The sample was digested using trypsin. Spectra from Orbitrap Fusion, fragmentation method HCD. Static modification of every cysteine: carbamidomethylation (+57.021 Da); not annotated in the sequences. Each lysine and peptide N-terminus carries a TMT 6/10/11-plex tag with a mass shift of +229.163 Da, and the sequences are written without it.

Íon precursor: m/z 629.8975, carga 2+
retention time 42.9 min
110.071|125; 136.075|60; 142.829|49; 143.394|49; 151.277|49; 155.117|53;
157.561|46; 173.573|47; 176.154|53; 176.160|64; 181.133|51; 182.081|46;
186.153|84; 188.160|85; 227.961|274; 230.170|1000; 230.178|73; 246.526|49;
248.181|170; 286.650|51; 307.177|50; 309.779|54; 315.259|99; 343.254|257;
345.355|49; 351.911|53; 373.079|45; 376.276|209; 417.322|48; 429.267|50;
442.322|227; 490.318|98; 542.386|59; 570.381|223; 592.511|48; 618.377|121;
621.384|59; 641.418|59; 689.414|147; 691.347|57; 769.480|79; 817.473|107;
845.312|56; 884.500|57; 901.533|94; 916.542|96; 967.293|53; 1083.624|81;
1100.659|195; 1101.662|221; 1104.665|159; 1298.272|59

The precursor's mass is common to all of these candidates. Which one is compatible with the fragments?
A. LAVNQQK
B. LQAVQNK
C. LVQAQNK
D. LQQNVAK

(C)

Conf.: high
Peak labels:
376.276	y1
490.318	y2
618.377	y3
689.414	y4
817.473	y5
916.542	y6
343.254	b1
442.322	b2
570.381	b3
641.418	b4
769.480	b5
315.259	a1
542.386	a3
621.384	precursor-NH3++
230.170	cleaved tag